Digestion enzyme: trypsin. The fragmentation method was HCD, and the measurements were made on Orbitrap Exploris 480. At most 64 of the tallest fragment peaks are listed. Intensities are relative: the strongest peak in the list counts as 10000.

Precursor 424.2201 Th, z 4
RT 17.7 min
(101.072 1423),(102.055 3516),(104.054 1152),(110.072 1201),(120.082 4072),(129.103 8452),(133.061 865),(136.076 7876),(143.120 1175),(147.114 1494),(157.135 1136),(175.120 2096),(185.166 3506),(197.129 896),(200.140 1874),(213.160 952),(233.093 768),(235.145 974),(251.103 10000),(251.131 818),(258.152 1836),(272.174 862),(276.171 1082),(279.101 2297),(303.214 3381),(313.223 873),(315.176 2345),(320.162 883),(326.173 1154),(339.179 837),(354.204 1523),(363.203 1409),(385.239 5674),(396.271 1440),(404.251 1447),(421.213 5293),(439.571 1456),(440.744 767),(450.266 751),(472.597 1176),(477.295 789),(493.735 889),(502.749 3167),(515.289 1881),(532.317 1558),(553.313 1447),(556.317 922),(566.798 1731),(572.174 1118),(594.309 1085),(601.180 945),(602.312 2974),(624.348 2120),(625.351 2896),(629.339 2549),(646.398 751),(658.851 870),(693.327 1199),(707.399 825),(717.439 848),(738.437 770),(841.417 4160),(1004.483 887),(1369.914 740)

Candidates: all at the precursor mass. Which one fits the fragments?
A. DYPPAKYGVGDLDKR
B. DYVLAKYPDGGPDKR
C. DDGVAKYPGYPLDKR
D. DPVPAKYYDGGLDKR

B, i.e. DYVLAKYPDGGPDKR.

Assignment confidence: 99%
Identified fragments:
251.103,a2
136.076,imm(Y)
421.213,y8^2
841.417,y8
185.166,int(VL-28)
303.214,y2
502.749,y9^2
602.312,y11^2
629.339,y6
315.176,y6^2
279.101,b2
175.120,y1
515.289,y4
200.140,int(AK)
258.152,y4^2
566.798,y10^2
439.571,y12^3
363.203,int(AKY)
472.597,y13^3
213.160,int(VL)
493.735,y9-18^2
1004.483,y9
313.223,int(LAK)
658.851,y12^2